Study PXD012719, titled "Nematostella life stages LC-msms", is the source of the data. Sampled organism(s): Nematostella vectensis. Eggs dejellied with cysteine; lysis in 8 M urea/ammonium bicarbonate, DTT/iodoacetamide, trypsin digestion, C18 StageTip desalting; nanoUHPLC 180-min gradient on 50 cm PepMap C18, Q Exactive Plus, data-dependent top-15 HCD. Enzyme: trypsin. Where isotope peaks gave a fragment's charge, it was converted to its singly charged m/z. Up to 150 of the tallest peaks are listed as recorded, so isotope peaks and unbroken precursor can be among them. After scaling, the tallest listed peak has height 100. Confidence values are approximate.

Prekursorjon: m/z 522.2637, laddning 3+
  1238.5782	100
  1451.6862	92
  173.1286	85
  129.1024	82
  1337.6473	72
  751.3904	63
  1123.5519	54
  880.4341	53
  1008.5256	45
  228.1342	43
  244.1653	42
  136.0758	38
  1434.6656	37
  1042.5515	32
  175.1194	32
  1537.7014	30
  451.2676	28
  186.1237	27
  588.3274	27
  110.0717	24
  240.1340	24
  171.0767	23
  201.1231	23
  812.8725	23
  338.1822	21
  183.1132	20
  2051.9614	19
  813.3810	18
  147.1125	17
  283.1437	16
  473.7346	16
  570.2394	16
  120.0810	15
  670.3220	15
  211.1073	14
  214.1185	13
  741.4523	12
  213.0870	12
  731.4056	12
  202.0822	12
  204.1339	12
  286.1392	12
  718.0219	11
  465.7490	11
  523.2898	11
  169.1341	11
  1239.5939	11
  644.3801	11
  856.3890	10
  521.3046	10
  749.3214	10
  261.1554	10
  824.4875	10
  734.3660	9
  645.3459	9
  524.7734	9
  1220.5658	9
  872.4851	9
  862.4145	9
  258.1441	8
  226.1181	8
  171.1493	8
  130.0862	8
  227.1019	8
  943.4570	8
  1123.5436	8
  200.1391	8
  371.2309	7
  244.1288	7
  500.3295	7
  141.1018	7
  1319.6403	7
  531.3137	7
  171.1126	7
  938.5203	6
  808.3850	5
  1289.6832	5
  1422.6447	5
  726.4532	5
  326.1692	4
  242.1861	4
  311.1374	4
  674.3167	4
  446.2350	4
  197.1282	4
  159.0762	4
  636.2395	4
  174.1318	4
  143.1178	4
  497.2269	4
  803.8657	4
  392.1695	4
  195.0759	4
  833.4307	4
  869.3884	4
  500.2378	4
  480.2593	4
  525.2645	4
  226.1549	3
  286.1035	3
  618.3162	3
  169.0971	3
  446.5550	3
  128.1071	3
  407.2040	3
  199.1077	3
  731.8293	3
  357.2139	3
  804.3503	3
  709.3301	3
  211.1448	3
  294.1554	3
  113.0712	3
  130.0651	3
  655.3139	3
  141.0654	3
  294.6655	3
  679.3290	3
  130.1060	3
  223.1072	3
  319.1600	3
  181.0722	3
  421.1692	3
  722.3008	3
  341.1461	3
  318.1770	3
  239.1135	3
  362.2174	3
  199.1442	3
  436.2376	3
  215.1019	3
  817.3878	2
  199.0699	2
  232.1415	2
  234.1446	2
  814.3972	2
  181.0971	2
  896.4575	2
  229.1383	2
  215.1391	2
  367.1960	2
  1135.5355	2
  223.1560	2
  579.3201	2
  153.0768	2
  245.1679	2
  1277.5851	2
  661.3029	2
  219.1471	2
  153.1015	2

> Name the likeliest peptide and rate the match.
1) INVDDKEYHIYR | almost certain

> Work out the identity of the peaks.
y1 +R 175.1194, y2 +Y 338.1822, y3 +I 451.2676, y4 +H 588.3274, y4²⁺ 294.6655, y5 +Y 751.3904, y6 +E 880.4341, y7 +K 1008.5256, y8 +D 1123.5519, y9 +D 1238.5782, y10 +V 1337.6473, y10³⁺ 446.5550, y11 +N 1451.6862, b2 +IN 228.1342, b7 814.3972, y5-NH3 734.3660, y6-H2O 862.4145, y9-H2O 1220.5658, y10-H2O 1319.6403, y11-NH3 1434.6656, b2-NH3 211.1073, a2 200.1391, NV-CO internal 186.1237, NV internal 214.1185, VD internal 215.1019, KE-H2O internal 240.1340, DK internal 244.1288, KE internal 258.1441, Imm-H 110.0717, Imm-Y 136.0758, b2 isotope 229.1383